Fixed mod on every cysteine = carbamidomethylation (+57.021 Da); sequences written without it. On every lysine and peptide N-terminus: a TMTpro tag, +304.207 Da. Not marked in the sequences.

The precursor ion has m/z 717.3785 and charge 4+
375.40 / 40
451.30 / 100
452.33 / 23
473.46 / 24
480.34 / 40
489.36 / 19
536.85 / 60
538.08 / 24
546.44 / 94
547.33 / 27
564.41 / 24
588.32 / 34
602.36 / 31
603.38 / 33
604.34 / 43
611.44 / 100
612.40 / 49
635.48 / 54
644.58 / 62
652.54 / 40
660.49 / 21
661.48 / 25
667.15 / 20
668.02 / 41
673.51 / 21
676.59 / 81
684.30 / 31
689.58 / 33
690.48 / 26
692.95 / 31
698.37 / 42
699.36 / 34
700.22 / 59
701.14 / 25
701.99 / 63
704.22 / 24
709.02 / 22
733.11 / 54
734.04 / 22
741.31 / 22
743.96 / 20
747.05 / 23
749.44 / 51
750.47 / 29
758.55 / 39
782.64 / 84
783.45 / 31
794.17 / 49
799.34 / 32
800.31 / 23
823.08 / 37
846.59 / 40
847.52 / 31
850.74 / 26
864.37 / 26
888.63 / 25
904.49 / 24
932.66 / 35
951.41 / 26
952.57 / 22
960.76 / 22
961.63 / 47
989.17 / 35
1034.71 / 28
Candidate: LALM(+15.99)LNDMELVEDIFTSCK
Confidence in the match: 0.95
Modified residues: oxidation on M4
Matched intensity: 38%
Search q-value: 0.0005
Source protein: 26S proteasome non-ATPase regulatory subunit 2 (PSMD2, Q13200)
Residues: 268-286
Peaks accounted for:
451.30 y1
452.33 y1 isotope
489.36 b2
602.36 b3
611.44 y2
612.40 y2 isotope
676.59 b9++
698.37 y3
701.99 y9++
733.11 b10++
749.44 b4
750.47 b4 isotope
758.55 y10++
782.64 b11++
799.34 y4
823.08 y11++
888.63 y12++
904.49 b13++
1034.71 b15++

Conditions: Biological source: Homo sapiens. Digestion enzyme: trypsin. MS2 spectra: CID, acquired on Orbitrap Eclipse. MS2 resolution: low (0.5 m/z tolerance).